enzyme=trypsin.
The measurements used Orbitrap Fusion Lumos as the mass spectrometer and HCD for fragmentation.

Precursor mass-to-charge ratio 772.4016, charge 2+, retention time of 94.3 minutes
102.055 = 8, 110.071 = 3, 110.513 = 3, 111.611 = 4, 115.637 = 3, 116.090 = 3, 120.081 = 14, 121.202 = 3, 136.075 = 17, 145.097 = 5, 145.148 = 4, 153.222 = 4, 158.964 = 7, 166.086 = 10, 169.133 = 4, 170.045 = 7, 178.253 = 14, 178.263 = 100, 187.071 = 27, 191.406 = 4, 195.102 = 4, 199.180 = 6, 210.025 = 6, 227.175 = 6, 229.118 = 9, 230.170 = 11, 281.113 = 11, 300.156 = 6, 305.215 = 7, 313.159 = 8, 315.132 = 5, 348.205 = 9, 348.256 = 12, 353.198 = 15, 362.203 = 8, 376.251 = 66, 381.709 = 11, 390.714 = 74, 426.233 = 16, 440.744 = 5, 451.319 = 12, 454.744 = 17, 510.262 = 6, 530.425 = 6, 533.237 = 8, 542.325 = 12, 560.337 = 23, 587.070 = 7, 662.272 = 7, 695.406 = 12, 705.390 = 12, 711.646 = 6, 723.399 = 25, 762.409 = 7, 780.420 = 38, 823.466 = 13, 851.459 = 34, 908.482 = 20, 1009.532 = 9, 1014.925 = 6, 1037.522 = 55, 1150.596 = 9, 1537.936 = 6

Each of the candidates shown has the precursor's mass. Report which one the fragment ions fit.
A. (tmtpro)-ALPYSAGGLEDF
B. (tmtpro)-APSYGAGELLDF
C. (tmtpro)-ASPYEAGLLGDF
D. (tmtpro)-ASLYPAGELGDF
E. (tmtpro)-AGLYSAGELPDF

Which one? B, (tmtpro)-APSYGAGELLDF. Matches (b and y ions) = 3 for A, 10 for B, 5 for C, 3 for D and 3 for E.

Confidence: almost certain
Assignments: 102.055 (imm(E)); 120.081 (imm(F)); 136.075 (imm(Y)); 166.086 (y1); 187.071 (int GE); 199.180 (int LL-CO); 227.175 (int LL); 229.118 (int LD); 281.113 (y2); 300.156 (int GEL); 305.215 (intact tag); 315.132 (int GAGE); 348.256 (a1); 376.251 (b1); 533.237 (int PSYGAG); 542.325 (b3-H2O); 560.337 (b3); 695.406 (a4); 705.390 (b4-H2O); 723.399 (b4); 762.409 (b5-H2O); 780.420 (b5); 823.466 (a6); 851.459 (b6); 908.482 (b7); 1009.532 (a8); 1037.522 (b8); 1150.596 (b9)